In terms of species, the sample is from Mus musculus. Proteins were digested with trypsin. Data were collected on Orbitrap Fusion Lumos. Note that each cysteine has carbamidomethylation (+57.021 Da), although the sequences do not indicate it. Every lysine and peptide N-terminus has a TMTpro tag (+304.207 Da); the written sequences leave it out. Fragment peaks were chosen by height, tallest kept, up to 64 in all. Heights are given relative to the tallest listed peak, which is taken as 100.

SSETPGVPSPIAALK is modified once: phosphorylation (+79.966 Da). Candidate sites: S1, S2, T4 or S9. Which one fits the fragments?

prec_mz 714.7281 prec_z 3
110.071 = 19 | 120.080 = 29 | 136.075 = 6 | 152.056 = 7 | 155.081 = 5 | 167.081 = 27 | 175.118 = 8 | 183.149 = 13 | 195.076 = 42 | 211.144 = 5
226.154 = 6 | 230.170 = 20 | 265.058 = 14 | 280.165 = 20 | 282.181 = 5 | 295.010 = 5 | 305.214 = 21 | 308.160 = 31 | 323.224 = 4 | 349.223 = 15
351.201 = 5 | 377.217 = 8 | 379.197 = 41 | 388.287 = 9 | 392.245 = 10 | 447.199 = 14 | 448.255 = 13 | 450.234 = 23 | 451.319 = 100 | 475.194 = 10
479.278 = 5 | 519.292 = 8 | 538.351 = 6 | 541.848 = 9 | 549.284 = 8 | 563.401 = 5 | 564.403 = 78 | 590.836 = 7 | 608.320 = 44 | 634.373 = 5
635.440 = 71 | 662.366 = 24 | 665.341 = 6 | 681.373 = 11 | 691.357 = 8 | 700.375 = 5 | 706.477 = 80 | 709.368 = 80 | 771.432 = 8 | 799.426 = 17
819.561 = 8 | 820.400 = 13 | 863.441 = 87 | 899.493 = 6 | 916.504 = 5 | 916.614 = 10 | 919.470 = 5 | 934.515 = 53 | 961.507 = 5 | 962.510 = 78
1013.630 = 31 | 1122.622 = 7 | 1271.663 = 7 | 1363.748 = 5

The site turns out to be S9: SSETPGVPS[Phospho]PIAALK. b4 at 709.368, b6 at 863.441 and b7 at 962.510: consistent with S9, not with T4. The ion evidence from b4 at 709.368, b6 at 863.441 and b7 at 962.510 matches a modified S9 and not a modification on S2. Localization to S9 is in line with b4 at 709.368, b6 at 863.441 and b7 at 962.510; localization to S1 is not.

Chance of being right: 99%
Fragment assignments: y1 at 451.319, y2 at 564.403, y3 at 635.440, y4 at 706.477, y5 at 819.561, y6 at 916.614, y8++ at 590.836, b1 at 392.245, b2 at 479.278, b3 at 608.320, b4 at 709.368, b6 at 863.441, b7 at 962.510, y8-H3PO4++ at 541.848, b4-H2O at 691.357, a4 at 681.373, a7 at 934.515, internal PG at 155.081, internal PI-CO at 183.149, internal PI at 211.144, internal PS[Phospho] at 265.058, internal PIA at 282.181, internal PGVP at 351.201, internal PS[Phospho]PI at 475.194, whole tag at 305.214